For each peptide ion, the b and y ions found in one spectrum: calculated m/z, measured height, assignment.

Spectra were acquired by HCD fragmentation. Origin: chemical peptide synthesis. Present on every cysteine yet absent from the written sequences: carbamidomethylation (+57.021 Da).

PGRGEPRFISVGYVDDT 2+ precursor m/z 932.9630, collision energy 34
{815.920, 100} (b15 2+)
{873.434, 97} (b16 2+)
{497.247, 51} (b5)
{1368.679, 23} (y12)
{708.873, 15} (b13 2+)
{311.183, 15} (b3)
{758.407, 9} (b14 2+)
{627.341, 6} (b12 2+)
{235.092, 6} (y2)
{549.296, 5} (b10 2+)
{884.437, 5} (y16 2+)
{750.401, 4} (b7)
{598.830, 4} (b11 2+)
{505.780, 4} (b9 2+)
{1554.743, 4} (y14)
{449.238, 4} (b8 2+)
{368.204, 3} (b4)
{120.066, 3} (y1)
{350.119, 2} (y3)
{155.081, 2} (b2)

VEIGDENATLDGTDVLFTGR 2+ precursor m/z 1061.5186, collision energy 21
{947.463, 100} (y18 2+)
{1080.532, 68} (y10)
{1294.664, 52} (y12)
{480.257, 46} (y4)
{965.505, 45} (y9)
{593.341, 36} (y5)
{1193.616, 36} (y11)
{333.188, 31} (y3)
{828.373, 29} (b8)
{1365.701, 21} (y13)
{232.140, 20} (y2)
{1157.532, 20} (b11)
{1479.744, 20} (y14)
{1042.505, 19} (b10)
{890.921, 17} (y17 2+)
{807.436, 17} (y7)
{929.421, 16} (b9)
{514.251, 15} (b5)
{757.336, 15} (b7)
{229.118, 15} (b2)
{1642.781, 12} (b16)
{643.293, 10} (b6)
{1529.697, 10} (b15)
{908.484, 9} (y8)
{692.409, 9} (y6)
{342.202, 9} (b3)
{1608.786, 8} (y15)
{1011.984, 7} (y19 2+)
{1780.835, 6} (y17)
{1430.628, 5} (b14)
{175.119, 5} (y1)

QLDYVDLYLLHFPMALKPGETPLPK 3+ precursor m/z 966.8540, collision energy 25
{1329.206, 100} (y23 2+)
{838.467, 93} (y8)
{242.150, 86} (b2)
{357.177, 61} (b3)
{1140.627, 60} (y20 2+)
{244.166, 44} (y2)
{945.039, 36} (y17 2+)
{1026.571, 33} (y18 2+)
{1190.161, 31} (y21 2+)
{831.955, 26} (y15 2+)
{520.240, 24} (b4)
{1083.113, 22} (y19 2+)
{1271.656, 21} (b22 2+)
{1271.693, 21} (y22 2+)
{689.892, 20} (y13 2+)
{763.426, 18} (y14 2+)
{619.309, 18} (b5)
{1378.776, 17} (y13)
{741.414, 16} (y7)
{1172.606, 11} (b20 2+)
{1373.710, 11} (b11)
{847.420, 9} (b7)
{910.458, 9} (b15 2+)
{1520.778, 9} (b12)
{687.359, 8} (b11 2+)
{555.350, 7} (y5)
{483.785, 7} (y9 2+)
{147.113, 7} (y1)

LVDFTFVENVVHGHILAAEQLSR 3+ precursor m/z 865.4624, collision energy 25
{1191.614, 100} (y21 2+)
{1010.042, 87} (y18 2+)
{887.495, 78} (y8)
{1060.566, 76} (y19 2+)
{936.508, 66} (y17 2+)
{328.187, 62} (b3)
{213.160, 60} (b2)
{886.974, 56} (y16 2+)
{822.440, 35} (b7)
{822.452, 35} (y15 2+)
{1134.100, 22} (y20 2+)
{576.303, 19} (b5)
{854.446, 19} (b15 2+)
{666.363, 17} (y12 2+)
{774.410, 16} (y7)
{715.897, 15} (y13 2+)
{797.904, 15} (b14 2+)
{475.255, 13} (b4)
{723.371, 11} (b6)
{703.373, 10} (y6)
{597.833, 9} (y11 2+)
{910.988, 9} (b16 2+)
{1000.579, 7} (y9)
{765.431, 6} (y14 2+)
{1194.659, 5} (y11)
{632.336, 5} (y5)
{503.294, 5} (y4)
{1241.148, 4} (y22 2+)
{946.507, 4} (b17 2+)
{1331.718, 3} (y12)
{262.151, 3} (y2)
{175.119, 3} (y1)
{1430.786, 2} (y13)
{951.482, 2} (b8)
{1400.721, 2} (b12)
{982.025, 2} (b18 2+)
{569.322, 2} (y10 2+)
{375.235, 1} (y3)

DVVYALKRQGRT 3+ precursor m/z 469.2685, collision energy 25
{596.352, 100} (y10 2+)
{546.817, 57} (y9 2+)
{215.103, 19} (b2)
{465.286, 13} (y8 2+)
{314.171, 4} (b3)
{429.767, 2} (y7 2+)
{373.225, 1} (y6 2+)
{548.271, 1} (b5)
{309.178, 1} (y5 2+)

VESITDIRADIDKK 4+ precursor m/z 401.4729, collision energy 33
{587.825, 100} (y10 2+)
{479.788, 95} (y8 2+)
{275.208, 95} (y2)
{147.113, 72} (y1)
{229.118, 47} (b2)
{537.301, 28} (y9 2+)
{390.235, 17} (y3)
{503.319, 16} (y4)
{316.150, 13} (b3)
{644.367, 12} (y11 2+)
{320.194, 12} (y8 3+)
{423.246, 8} (y7 2+)
{486.260, 6} (b13 3+)
{252.163, 6} (y4 2+)
{689.383, 5} (y6)
{1100.558, 5} (b10)
{687.883, 4} (y12 2+)
{138.108, 3} (y2 2+)
{618.346, 2} (y5)
{958.568, 2} (y8)
{429.234, 1} (b4)

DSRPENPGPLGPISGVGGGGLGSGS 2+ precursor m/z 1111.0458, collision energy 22
{699.306, 100} (b6)
{648.295, 58} (y9)
{1101.553, 54} (y14)
{1063.517, 39} (b10)
{891.417, 37} (y12)
{359.167, 35} (b3)
{957.987, 34} (b21 2+)
{853.380, 31} (b8)
{1158.575, 29} (y15)
{1120.538, 28} (b11)
{1330.675, 24} (b13)
{1030.014, 20} (b23 2+)
{804.385, 20} (y11)
{585.263, 18} (b5)
{986.498, 17} (b22 2+)
{901.445, 15} (b20 2+)
{1522.786, 12} (y19)
{1368.712, 10} (y17)
{591.273, 9} (y8)
{534.252, 9} (y7)
{1053.532, 8} (y24 2+)
{477.230, 8} (y6)
{420.209, 6} (y5)

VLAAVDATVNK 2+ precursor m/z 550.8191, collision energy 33
{888.479, 100} (y9)
{213.160, 74} (b2)
{147.113, 41} (y1)
{817.441, 39} (y8)
{647.336, 36} (y6)
{746.404, 34} (y7)
{284.197, 25} (b3)
{261.156, 23} (y2)
{532.309, 22} (y5)
{355.234, 13} (b4)
{1001.563, 13} (y10)
{360.224, 12} (y3)
{461.272, 11} (y4)
{454.302, 4} (b5)